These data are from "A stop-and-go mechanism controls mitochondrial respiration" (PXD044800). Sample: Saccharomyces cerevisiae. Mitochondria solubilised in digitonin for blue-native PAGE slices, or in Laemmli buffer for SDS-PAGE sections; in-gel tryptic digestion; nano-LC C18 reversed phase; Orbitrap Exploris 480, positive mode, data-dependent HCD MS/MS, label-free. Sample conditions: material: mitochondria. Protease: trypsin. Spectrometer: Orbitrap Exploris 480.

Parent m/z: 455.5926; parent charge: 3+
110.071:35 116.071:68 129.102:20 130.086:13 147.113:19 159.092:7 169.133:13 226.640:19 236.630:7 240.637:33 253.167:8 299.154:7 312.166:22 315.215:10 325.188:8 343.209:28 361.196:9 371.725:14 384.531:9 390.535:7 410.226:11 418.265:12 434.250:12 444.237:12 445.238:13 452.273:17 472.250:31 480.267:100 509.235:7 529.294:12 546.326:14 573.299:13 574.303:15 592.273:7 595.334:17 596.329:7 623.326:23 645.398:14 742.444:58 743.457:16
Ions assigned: y1+ (147.113), y4+ (418.265), y5+ (546.326), y6+ (645.398), y7+ (742.444), y7++ (371.725), b3+ (343.209), b4+ (480.267), b4++ (240.637), b5+ (623.326), b5++ (312.166), b7++ (410.226), y1-H2O+ (129.102), y1-NH3+ (130.086), y5-NH3+ (529.294), y8-H2O++ (434.250), a3+ (315.215), a4+ (452.273), a5+ (595.334), internal PVQ (325.188), immonium H (110.071)
Peptide candidates:
  RSVHE[+14.0157]PVQTGLK - strong, 90%
Calculated mass: 1363.7572 Da
Matched intensity: 64%
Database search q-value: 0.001
Source protein: ATP synthase subunit alpha, mitochondrial (ATP1, P07251)
Residues: 177-188
Taxon: Saccharomyces cerevisiae
Neutral mass: 1363.756 Da